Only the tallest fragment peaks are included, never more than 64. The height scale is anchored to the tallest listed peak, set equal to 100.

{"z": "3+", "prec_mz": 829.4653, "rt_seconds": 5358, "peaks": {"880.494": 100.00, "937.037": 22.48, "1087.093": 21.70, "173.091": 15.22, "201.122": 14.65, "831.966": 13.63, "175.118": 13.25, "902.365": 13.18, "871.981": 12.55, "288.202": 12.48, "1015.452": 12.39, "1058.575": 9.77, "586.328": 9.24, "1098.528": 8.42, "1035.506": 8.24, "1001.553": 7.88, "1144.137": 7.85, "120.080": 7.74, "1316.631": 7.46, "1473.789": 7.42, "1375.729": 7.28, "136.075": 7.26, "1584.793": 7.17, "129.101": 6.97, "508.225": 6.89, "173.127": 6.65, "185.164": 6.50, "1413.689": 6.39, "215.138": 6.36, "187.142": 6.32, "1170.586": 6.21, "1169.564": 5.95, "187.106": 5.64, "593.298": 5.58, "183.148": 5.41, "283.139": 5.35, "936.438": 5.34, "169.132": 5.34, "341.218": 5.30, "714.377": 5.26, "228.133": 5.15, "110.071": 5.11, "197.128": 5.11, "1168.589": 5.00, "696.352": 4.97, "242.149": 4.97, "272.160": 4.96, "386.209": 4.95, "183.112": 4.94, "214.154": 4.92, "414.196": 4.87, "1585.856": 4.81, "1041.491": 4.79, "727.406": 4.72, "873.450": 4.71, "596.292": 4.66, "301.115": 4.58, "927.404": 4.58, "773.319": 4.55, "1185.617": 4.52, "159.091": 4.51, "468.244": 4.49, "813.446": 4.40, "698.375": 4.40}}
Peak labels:
y1	175.118
y2	288.202
y14^2	831.966
y15^2	880.494
y16^2	937.037
y17^2	1001.553
y18^2	1058.575
y19^2	1087.093
b2	201.122
y15-17^2	871.981
b2-18	183.112
b5-17	468.244
a2	173.127
TL-28 internal	187.142
TL-18 internal	197.128
TL internal	215.138
TLG internal	272.160
GNE internal	301.115
LGNE internal	414.196
Ranking:
1) VTLGNELPPIEIC[+57.0215]RPIGLPELR | 0.90
PTMs: carbamidomethylation on C13; Elemental formula: C111H188N30O32S; Error: +0.6 ppm; Order not shown by the fragments: V1-T2, P9-E20

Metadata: The sample material stems from Arabidopsis thaliana. The study asks how blue light intensity reaches the Arabidopsis circadian clock, showing that CRY2 binds the clock protein PRR9 and limits its phosphorylation. Immunoprecipitation-mass spectrometry of PRR9-GFP from blue-light-exposed transgenic seedlings, in biological replicates, was used to map in vivo PRR9 phosphorylation sites. The sample: genotype: PRR9:PRR9-GFP transgenic; material: seedlings; treatment: blue light 40 µmol m-2 s-1; time: 5 h blue light from ZT0 (ZT5); medium: MS medium with 3% sucrose; extract: GFP-Trap immunoprecipitation of PRR9-GFP, on-bead trypsin digest. Proteins were digested with trypsin. Run on Orbitrap Fusion Lumos, fragmented with HCD.